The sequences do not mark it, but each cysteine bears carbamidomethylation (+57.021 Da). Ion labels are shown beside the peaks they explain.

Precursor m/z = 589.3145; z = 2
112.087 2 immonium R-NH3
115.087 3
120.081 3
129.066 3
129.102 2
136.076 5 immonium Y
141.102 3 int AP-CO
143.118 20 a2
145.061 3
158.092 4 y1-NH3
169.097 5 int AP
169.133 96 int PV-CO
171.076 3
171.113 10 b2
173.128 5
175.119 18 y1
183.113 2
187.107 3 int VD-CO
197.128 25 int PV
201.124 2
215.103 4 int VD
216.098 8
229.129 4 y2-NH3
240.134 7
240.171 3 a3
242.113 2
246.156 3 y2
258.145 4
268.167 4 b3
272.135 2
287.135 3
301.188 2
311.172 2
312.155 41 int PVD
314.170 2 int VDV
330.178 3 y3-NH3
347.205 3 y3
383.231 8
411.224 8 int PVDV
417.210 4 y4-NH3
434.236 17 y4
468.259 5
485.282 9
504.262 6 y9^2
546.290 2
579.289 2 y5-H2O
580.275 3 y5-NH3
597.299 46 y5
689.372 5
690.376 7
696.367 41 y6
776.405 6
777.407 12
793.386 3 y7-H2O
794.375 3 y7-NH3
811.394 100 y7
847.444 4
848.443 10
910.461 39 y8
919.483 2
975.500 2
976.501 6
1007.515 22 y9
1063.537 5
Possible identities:
- VAPVDVYSTAR [firm]
Mods: none
Formula: C52H84N14O17
Share of listed intensity explained: 80%
Bonds covered: 9 of 10
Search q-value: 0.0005
Termini: one end was not made by the enzyme
Order taken from the database: V1-A2

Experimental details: This sample is of Arabidopsis thaliana origin. The sample: genotype: FER-GFP transgenic; treatment: FER-GFP pull-down. Proteins were subjected to digestion with trypsin. Setup: Q Exactive Plus, HCD.